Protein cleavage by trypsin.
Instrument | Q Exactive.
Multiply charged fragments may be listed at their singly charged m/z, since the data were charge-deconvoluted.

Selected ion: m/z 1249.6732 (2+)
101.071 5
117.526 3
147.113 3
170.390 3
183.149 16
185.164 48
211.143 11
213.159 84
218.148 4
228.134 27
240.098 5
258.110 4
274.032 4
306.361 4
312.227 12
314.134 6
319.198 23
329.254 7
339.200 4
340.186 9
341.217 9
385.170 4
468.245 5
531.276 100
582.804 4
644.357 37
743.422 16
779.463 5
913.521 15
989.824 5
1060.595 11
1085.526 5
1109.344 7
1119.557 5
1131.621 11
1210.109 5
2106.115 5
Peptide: VLVQPIEQEETTAFGIVLPDTAK - 0.99
PTMs: none; Molecular formula: C113H184N26O37; Intensity explained: 88%; Cleavages seen: 12 of 22; Observed mass: 2497.332 Da; Stretches of unproven order: V1-L2, Q4-E7, Q8-T12, G15-I16, P19-D20
Peak identities: 147.113 -> y1; 218.148 -> y2; 319.198 -> y3; 531.276 -> y5; 644.357 -> y6; 743.422 -> y7; 913.521 -> y9; 1060.595 -> y10; 1131.621 -> y11; 213.159 -> b2; 312.227 -> b3; 779.463 -> b7; 1085.526 -> y20-NH3++; 185.164 -> a2; 183.149 -> int. PI-CO; 211.143 -> int. PI; 228.134 -> int. VQ; 314.134 -> int. PDT; 339.200 -> int. QPI; 340.186 -> int. PIE; 341.217 -> int. LVQ; 385.170 -> int. PDTA; 468.245 -> int. QPIE; 101.071 -> Q immonium